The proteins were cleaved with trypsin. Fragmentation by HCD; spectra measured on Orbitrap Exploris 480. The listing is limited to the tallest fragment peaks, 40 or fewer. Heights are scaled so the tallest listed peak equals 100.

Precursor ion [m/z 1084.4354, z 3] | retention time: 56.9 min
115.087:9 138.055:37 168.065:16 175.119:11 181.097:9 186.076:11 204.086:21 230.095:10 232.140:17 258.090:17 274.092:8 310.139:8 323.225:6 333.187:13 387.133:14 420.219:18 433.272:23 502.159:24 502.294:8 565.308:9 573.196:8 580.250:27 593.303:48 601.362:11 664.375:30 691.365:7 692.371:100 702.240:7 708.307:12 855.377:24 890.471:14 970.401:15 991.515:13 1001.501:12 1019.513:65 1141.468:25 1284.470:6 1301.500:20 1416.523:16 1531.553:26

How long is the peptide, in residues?
It contains 25 residues.

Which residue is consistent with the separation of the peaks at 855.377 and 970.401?
Observed 115.024, residue mass 115.027, matched to aspartate (D).

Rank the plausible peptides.
(tmtpro)-QC(cam)VPTEPC(cam)EDAEDDC(cam)GNDFQC(cam)STGR (0.99)

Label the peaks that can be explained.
{"175.119": "y1", "230.095": "internal PC(cam)-CO", "232.140": "y2", "258.090": "internal PC(cam)", "333.187": "y3", "387.133": "internal EPC(cam)", "420.219": "y4", "433.272": "b1", "502.159": "internal PC(cam)ED", "565.308": "a2", "573.196": "internal PC(cam)EDA", "580.250": "y5", "593.303": "b2", "664.375": "a3", "692.371": "b3", "702.240": "internal PC(cam)EDAE", "708.307": "y6", "855.377": "y7", "890.471": "b5", "970.401": "y8", "991.515": "a6", "1001.501": "b6-H2O", "1019.513": "b6", "1141.468": "y10", "1284.470": "y11-NH3", "1301.500": "y11", "1416.523": "y12", "1531.553": "y13"}